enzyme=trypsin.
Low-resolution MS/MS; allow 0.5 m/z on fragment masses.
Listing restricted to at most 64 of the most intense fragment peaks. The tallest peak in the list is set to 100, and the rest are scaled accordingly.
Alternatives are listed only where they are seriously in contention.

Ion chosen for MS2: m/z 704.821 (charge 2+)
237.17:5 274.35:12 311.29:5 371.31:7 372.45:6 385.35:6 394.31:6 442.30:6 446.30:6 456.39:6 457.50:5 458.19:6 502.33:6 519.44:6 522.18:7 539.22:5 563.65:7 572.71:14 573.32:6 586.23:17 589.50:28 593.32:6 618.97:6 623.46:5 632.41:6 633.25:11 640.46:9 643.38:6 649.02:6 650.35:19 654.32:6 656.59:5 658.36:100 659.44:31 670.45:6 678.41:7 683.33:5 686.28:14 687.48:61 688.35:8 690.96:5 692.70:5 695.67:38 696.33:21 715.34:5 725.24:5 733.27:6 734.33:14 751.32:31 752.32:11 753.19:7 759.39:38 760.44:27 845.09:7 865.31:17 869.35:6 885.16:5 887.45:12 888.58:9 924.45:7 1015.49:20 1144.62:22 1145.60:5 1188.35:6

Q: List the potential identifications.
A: TYEQQTPDGDVR - 99%

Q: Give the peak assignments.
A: a2 (237.17) | y2 (274.35) | b3 (394.31) | y4 (446.30) | b4 (522.18) | y10(2+) (572.71) | b5-18 (632.41) | b5-17 (633.25) | b5 (650.35) | y11(2+) (654.32) | y6 (658.36) | y6+i (659.44) | p-18(2+) (695.67) | b6-18 (733.27) | b6-17 (734.33) | b6 (751.32) | b6+i (752.32) | y7 (759.39) | y8-18 (869.35) | y8 (887.45) | y8+i (888.58) | y9 (1015.49) | y10 (1144.62) | y10+i (1145.60)

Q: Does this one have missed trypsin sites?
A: Count: 0.

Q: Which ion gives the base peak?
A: At m/z 658.36: y6, corresponding to the last 6 residues (PDGDVR), charge 1+.